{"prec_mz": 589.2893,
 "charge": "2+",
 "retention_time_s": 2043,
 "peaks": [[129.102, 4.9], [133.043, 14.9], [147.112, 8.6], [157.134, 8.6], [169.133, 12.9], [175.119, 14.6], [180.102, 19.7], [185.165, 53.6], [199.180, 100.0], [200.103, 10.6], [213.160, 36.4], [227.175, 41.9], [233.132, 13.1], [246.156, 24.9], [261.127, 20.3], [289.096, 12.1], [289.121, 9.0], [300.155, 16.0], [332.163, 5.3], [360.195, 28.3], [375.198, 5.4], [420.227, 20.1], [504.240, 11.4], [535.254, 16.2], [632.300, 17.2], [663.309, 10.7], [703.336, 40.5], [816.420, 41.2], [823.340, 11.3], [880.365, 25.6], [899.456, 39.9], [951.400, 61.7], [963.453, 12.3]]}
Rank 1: LLAGC[Carbamidomethyl]QDC[Carbamidomethyl]LK
Reliability: secure, 99%
Next best: none in contention
Chemical formula: C48H84N14O16S2; Calculated monoisotopic mass: 1176.5631 Da; Error: +0.8 ppm; Explained intensity: 43%; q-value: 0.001; Protein match: 6,7-dimethyl-8-ribityllumazine synthase (ribH, Q31KZ5); Protein's organism: Synechococcus elongatus; Stretches of unproven order: C8-L9
Matched peaks: a(2) at 199.180; y(8) at 951.400; b(2) at 227.175; y(7) at 880.365; y(3) at 420.227; y(4) at 535.254; imm(C(cam)) at 133.043; internal AGC[Carbamidomethyl] at 289.096; y(6) at 823.340; y(5) at 663.309; y(1) at 147.112; y(5)++ at 332.163; y(1)-H2O at 129.102
Probable co-eluting peptide: VIM[Oxidation]LAQEEAR, 2+, precursor 588.31. Ions: y(1) at 175.119; b(2) at 213.160; y(2) at 246.156; b(3) at 360.195; y(3) at 375.198; y(4) at 504.240; y(5) at 632.300; y(6) at 703.336; y(7) at 816.420; y(8) at 963.453

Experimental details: Sample organism: Synechococcus elongatus PCC 7942 = FACHB-805. Sample conditions: strain: PCC 7942; material: isolated thylakoid membranes; genotype: wild type; medium: BG11; treatment: growth light (40 µmol photons m-2 s-1); time: 14 days. Peptides were generated by digestion with trypsin. Instrument used: Q Exactive.